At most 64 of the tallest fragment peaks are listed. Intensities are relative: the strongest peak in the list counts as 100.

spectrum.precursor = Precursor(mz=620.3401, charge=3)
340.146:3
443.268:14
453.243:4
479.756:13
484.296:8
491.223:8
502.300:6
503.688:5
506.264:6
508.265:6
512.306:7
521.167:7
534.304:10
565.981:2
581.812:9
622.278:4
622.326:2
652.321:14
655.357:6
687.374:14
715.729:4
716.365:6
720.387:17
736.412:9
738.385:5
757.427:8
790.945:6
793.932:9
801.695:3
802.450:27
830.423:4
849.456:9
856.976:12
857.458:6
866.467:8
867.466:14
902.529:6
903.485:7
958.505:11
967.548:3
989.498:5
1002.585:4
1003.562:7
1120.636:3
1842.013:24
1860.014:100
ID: KFNLDALVTHTLPFDK - high
Mass error: -0.2 ppm; Backbone bonds with an ion: 4 of 15; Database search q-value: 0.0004; Source protein: All-trans-retinol dehydrogenase [NAD(+)] ADH4 (ADH4, P08319); Observed mass: 1857.998 Da
Fragment assignments: y4 = 506.26 | y7 = 857.46 | y8 = 958.51 | y8++ = 479.76 | b7 = 802.45

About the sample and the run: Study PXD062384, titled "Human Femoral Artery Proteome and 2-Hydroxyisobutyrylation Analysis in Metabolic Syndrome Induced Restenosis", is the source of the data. Sample from Homo sapiens. enzyme=trypsin. The instrument used was timsTOF Pro. Fragment peaks have been charge-reduced to 1+ wherever their charge could be determined.